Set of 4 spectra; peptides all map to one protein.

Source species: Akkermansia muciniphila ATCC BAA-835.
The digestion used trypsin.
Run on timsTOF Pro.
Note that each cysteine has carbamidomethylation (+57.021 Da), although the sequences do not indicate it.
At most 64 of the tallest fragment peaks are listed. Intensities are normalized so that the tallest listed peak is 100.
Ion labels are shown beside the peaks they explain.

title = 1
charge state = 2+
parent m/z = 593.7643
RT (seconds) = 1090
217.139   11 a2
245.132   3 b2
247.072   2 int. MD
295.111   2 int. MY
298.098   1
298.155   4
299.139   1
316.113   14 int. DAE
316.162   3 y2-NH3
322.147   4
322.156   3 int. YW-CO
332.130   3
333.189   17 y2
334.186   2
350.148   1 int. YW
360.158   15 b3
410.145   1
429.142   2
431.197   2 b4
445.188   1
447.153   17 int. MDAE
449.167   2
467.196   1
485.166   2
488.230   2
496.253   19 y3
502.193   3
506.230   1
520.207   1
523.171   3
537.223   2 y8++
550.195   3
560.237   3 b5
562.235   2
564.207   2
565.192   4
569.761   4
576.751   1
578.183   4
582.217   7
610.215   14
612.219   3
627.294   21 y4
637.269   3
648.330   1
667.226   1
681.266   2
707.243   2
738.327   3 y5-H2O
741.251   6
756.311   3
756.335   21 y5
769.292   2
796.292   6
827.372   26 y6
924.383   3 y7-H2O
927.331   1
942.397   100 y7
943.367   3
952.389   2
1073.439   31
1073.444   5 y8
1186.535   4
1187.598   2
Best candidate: LMDAEMYWK
How sure: very strong, 99%

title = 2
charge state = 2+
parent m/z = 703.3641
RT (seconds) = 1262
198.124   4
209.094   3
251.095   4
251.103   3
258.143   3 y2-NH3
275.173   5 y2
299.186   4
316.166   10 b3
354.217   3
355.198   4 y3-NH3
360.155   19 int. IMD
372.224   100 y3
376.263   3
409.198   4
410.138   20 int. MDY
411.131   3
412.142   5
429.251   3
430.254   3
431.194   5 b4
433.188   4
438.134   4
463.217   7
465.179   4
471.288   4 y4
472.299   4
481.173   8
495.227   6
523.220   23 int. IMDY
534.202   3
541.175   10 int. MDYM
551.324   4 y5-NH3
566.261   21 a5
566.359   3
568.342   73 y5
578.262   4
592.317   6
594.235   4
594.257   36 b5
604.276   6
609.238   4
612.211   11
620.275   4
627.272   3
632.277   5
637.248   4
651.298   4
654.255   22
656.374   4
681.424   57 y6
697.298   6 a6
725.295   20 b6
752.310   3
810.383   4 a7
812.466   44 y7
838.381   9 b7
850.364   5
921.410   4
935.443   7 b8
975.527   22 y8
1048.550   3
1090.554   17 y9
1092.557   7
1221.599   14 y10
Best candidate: AIMDYMLPVPQK
How sure: very strong, 99%

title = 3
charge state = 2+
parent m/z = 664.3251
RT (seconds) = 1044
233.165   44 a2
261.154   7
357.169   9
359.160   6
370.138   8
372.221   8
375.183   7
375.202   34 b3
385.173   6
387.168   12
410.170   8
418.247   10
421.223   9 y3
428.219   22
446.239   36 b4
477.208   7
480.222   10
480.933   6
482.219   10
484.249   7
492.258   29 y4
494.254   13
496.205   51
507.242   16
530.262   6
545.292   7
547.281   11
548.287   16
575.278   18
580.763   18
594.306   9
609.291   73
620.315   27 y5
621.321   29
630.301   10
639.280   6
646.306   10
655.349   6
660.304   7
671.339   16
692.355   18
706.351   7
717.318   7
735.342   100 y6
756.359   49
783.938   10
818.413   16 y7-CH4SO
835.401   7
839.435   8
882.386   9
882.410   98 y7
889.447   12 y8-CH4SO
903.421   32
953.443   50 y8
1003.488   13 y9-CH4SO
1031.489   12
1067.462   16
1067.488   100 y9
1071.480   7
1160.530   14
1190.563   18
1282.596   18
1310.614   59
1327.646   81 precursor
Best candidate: FLNAFDQAM(ox)VR
How sure: very strong, 99%

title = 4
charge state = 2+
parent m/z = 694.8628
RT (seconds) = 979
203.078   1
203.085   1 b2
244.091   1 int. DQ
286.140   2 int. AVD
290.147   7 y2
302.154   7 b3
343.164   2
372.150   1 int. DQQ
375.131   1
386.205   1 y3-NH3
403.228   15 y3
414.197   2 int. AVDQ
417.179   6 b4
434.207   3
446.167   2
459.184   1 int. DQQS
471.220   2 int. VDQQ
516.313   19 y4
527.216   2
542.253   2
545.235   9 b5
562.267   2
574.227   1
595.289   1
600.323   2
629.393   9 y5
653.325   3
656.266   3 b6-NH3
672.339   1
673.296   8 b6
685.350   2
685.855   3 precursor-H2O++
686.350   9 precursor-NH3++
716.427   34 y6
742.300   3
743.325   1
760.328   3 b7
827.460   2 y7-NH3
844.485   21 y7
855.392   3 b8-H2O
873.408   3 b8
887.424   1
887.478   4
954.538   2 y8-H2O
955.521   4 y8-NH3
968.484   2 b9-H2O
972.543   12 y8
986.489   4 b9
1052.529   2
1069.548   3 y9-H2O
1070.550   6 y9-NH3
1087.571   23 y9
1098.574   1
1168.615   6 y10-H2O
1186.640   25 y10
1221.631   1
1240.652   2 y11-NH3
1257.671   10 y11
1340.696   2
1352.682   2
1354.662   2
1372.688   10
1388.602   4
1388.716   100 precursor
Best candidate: MAVDQQSLIIDR
How sure: very strong, 99%

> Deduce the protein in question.
1,4-alpha-glucan branching enzyme (Amuc_1751, B2UML3).

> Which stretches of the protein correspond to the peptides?
LMDAEMYWK (468-476), MAVDQQSLIIDR (477-488), FLNAFDQAMVR (552-562), AIMDYMLPVPQK (605-616).

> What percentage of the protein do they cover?
Of the 678 residues in the protein, the peptides cover 44, or 6%.